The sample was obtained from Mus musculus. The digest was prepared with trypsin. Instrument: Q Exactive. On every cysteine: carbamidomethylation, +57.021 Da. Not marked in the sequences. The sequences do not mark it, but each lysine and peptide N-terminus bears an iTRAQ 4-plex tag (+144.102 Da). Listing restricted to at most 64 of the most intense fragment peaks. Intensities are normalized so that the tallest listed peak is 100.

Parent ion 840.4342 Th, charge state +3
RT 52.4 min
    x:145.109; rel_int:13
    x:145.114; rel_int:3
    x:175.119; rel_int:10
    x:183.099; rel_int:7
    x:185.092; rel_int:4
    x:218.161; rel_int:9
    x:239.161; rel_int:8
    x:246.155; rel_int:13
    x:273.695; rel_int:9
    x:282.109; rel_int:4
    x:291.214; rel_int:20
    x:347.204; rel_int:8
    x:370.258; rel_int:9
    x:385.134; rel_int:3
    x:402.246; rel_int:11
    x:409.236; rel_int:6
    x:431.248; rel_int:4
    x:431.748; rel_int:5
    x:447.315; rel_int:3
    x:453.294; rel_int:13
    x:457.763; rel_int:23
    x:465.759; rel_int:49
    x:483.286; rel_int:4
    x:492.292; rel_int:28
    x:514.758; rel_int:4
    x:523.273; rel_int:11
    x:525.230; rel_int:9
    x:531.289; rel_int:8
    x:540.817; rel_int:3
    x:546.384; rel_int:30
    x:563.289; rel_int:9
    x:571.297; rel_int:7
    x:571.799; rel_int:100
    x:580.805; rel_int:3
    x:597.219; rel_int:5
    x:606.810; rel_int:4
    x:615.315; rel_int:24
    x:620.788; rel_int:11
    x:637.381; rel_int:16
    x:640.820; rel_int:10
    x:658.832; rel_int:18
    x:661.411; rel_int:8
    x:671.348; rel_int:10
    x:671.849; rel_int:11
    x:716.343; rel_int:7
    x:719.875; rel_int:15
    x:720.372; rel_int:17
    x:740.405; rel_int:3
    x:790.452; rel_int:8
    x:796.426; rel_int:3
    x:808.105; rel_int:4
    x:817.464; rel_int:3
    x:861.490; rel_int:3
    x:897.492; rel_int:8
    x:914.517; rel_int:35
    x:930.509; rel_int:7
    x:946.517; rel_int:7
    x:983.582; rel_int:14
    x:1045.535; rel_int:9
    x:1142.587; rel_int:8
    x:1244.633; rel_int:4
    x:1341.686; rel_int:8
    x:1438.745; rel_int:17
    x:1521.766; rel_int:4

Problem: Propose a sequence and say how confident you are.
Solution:
1) TTPSPKT[Phospho]PPGSGEPPKSGER (prob. 0.98)

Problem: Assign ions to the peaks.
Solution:
  145.109 intact tag
  175.119 y(1)
  218.161 a(1)
  246.155 b(1)
  347.204 b(2)
  409.236 y(6)++
  457.763 y(7)++
  492.292 b(7)-H3PO4++
  525.230 int(PPGSGE)
  531.289 b(4)
  540.817 b(8)-H3PO4++
  580.805 b(8)-H2O++
  671.348 y(12)++
  671.849 y(12)++ iso1
  719.875 y(13)++
  720.372 y(13)++ iso1
  740.405 int(PPKSGE)
  817.464 y(6)
  897.492 y(7)-NH3
  914.517 y(7)
  983.582 b(7)-H3PO4
  1244.633 y(11)
  1341.686 y(12)
  1438.745 y(13)
  1521.766 y(14)-H3PO4